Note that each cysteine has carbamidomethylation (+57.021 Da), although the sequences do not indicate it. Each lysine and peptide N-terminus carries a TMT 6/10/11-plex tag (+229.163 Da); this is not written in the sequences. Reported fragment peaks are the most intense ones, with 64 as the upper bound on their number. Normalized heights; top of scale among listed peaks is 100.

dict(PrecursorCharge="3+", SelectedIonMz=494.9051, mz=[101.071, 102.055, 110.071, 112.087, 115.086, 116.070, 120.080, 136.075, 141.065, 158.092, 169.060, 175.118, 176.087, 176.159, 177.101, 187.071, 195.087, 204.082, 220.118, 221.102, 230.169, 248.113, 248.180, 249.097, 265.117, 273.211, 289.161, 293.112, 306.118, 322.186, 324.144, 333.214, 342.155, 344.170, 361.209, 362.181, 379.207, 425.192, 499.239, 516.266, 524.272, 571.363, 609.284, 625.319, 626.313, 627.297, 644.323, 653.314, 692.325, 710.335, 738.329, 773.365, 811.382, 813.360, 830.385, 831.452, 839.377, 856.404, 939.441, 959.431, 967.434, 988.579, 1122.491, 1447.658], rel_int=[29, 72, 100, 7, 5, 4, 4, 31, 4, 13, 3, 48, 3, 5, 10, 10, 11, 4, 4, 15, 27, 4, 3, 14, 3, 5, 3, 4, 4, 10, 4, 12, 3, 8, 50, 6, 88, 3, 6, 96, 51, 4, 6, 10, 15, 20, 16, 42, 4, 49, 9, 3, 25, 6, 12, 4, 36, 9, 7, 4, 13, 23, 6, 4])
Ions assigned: imm Q 101.07 | imm E 102.06 | imm H 110.07 | imm R-NH3 112.09 | imm F 120.08 | imm Y 136.08 | y1-NH3 158.09 | int EG-H2O 169.06 | y1 175.12 | int EG 187.07 | int HG 195.09 | cleaved tag 230.17 | int YE-CO 265.12 | int YE 293.11 | y2 322.19 | a1 333.21 | int HGF 342.16 | b1 361.21 | y3-NH3 362.18 | y3 379.21 | y4-NH3 499.24 | y4 516.27 | b2 524.27 | a3 625.32 | y5-NH3 627.30 | y5 644.32 | b3 653.31 | b4-H2O 692.33 | b4 710.34 | y6 773.37 | a5 811.38 | y7-NH3 813.36 | y7 830.39 | b5 839.38 | a6 939.44 | y8 959.43 | b6 967.43 | y9 1122.49
Proposed sequence: MYEGEQHGFR (0.99)
Mods: only the fixed ones
Chemical formula: C62[13C]4H96N17[15N]O19S
Protein: Peptidase S9 prolyl oligopeptidase catalytic domain-containing protein (NEMVEDRAFT_v1g163628, A7RWV1)
Species: Nematostella vectensis
Order not fixed by the main ion series: none

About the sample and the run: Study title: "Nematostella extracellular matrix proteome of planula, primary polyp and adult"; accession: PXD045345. The biological material was derived from Nematostella vectensis. Conditions of this sample: material: decellularized mesoglea (extracellular matrix). Proteins were proteolysed with trypsin. The measurements were made on Q Exactive.